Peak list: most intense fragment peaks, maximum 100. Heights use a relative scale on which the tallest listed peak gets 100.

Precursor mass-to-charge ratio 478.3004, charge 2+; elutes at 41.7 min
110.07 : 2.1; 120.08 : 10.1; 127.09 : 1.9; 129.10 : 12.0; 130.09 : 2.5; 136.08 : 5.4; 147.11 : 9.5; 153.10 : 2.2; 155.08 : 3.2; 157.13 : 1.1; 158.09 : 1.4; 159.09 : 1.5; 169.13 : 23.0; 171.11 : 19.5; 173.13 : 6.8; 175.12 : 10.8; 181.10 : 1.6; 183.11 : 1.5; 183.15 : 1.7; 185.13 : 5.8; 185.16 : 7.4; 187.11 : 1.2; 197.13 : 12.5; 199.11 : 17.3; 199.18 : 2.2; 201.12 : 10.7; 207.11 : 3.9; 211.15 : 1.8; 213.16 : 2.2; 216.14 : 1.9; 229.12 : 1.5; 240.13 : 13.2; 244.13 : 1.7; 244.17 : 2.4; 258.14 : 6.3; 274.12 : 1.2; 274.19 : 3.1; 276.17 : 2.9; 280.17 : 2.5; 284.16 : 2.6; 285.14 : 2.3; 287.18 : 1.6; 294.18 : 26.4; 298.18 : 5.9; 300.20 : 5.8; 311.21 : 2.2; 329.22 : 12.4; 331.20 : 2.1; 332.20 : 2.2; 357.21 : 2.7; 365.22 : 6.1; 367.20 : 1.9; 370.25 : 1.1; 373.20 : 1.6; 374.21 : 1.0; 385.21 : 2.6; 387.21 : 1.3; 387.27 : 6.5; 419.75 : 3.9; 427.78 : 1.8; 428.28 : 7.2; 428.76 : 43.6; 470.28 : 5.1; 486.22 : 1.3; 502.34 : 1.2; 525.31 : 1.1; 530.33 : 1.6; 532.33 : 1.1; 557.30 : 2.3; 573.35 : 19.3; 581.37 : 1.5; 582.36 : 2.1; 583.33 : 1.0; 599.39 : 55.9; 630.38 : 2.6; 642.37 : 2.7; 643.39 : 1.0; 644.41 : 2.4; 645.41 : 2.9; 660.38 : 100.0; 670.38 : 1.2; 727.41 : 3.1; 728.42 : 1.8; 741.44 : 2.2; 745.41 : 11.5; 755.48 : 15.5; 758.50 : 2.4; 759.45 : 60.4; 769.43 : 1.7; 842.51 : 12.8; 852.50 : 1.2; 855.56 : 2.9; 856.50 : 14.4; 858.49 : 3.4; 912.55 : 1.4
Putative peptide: LSGVPTLLR
Chance of being right: 99%
Alternatives: -
Mods: none
Calculated monoisotopic mass: 954.5862 Da
Precursor error: +0.0 ppm
Bonds covered: 6 of 8
Precursor neutral mass: 954.586 Da
Stretches of unproven order: T6-L8
Assignments: 158.09 -> y1-NH3; 173.13 -> a2; 175.12 -> y1; 183.11 -> b2-H2O; 201.12 -> b2; 240.13 -> b3-H2O; 244.13 -> int SGV; 258.14 -> b3; 300.20 -> y5^2; 329.22 -> a4; 357.21 -> b4; 502.34 -> y4; 582.36 -> y5-NH3; 599.39 -> y5; 755.48 -> y7; 842.51 -> y8
Likely co-fragmented peptide: TPVSWLVR (2+), giving 199.11 -> b2; 274.19 -> y2; 298.18 -> b3; 385.21 -> b4; 387.27 -> y3; 573.35 -> y4; 660.38 -> y5; 759.45 -> y6; 856.50 -> y7

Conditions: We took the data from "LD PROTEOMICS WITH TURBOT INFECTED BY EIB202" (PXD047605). Sample from Scophthalmus maximus. The sample: material: liver lipid droplets; time: 48 hours post-injection; treatment: PBS injection (control). The enzyme used for digestion was trypsin. Instrument used: Q Exactive HF. Fragmentation used: HCD.